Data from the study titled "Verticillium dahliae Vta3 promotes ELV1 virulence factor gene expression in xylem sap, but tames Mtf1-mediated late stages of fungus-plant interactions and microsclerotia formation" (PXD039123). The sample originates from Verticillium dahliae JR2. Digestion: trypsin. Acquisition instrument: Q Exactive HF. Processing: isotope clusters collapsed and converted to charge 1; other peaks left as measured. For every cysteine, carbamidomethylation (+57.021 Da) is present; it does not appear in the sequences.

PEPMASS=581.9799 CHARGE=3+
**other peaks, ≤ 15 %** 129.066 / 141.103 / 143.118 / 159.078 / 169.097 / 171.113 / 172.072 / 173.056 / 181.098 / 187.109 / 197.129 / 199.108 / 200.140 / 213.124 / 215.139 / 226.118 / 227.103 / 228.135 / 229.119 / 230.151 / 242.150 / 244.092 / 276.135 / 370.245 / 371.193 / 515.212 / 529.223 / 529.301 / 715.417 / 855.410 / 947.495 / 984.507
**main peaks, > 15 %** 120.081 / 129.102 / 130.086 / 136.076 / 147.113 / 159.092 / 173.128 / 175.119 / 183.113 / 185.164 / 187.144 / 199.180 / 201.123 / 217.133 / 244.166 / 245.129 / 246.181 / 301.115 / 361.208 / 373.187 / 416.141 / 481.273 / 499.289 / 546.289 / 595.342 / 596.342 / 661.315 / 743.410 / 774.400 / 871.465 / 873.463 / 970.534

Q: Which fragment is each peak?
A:
661.315 y6
774.400 y7
120.081 b2-H2O 2+
129.102 y1-H2O
546.289 y5
499.289 b4
596.342 b5
743.410 b6
871.465 b7
873.463 y8
246.181 y2
373.187 int(PFQ)
147.113 y1
217.133 int(PF-CO)
301.115 int(DGQ)
201.123 int(LD-CO)
416.141 int(DGQD)
481.273 b4-H2O
130.086 y1-NH3
970.534 b8
361.208 y3
245.129 int(PF)
199.108 int(EP-CO)
371.193 int(QLE)
228.135 int(QV)
276.135 int(FQ)
370.245 b3
715.417 a6
200.140 int(QV-CO)
229.119 int(LD)
244.092 int(QD)
173.056 int(DG)
984.507 y9-NH3
242.150 int(QL)
227.103 int(EP)

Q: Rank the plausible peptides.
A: KQLEPFQVLDGQDVK
Confidence: 99%
Other possibilities: none found

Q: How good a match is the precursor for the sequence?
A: Compared with the calculated m/z (581.9807), the error amounts to -1.4 ppm.

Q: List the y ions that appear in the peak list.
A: y1, y2, y3, y5, y6, y7 and y8.

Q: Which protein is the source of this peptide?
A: Proteasome subunit alpha type (VDGE_08391, A0A444RNK4), residues 222 to 236 (shared; other genes: 1).